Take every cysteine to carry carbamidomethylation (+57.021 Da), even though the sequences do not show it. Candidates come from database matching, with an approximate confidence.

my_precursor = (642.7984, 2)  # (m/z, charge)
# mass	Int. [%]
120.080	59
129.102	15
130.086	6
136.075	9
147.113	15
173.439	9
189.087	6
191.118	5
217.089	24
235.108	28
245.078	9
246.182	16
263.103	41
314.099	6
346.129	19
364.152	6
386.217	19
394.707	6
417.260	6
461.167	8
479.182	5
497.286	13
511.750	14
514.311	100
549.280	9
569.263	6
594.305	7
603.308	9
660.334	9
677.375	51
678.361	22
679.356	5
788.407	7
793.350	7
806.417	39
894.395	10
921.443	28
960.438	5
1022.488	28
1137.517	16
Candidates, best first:
  FDTDEYPNRK (confidence 99%)
Chemical formula: C56H81N15O20; Calculated monoisotopic mass: 1283.5782 Da; Backbone bonds with an ion: 8 of 9; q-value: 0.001; Neutral mass: 1283.582 Da; Termini: one end was not made by the enzyme; Order not shown by the fragments: N8-R9
Fragment matches:
| m/z | ion |
|---|---|
| 120.080 | F immonium |
| 129.102 | y1-H2O |
| 130.086 | y1-NH3 |
| 136.075 | Y immonium |
| 147.113 | y1 |
| 235.108 | a2 |
| 245.078 | int. DE |
| 263.103 | b2 |
| 364.152 | b3 |
| 394.707 | y6-H2O^2+ |
| 417.260 | y3 |
| 461.167 | b4-H2O |
| 479.182 | b4 |
| 497.286 | y4-NH3 |
| 511.750 | y8^2+ |
| 514.311 | y4 |
| 569.263 | y9^2+ |
| 677.375 | y5 |
| 788.407 | y6-H2O |
| 806.417 | y6 |
| 921.443 | y7 |
| 1022.488 | y8 |
| 1137.517 | y9 |

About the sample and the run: The sample derives from Fusobacterium nucleatum subsp. nucleatum ATCC 23726. Conditions of this sample: strain: ATCC 23726. Proteolytic enzyme: trypsin. Fragment spectra were generated by HCD and measured on Orbitrap Fusion.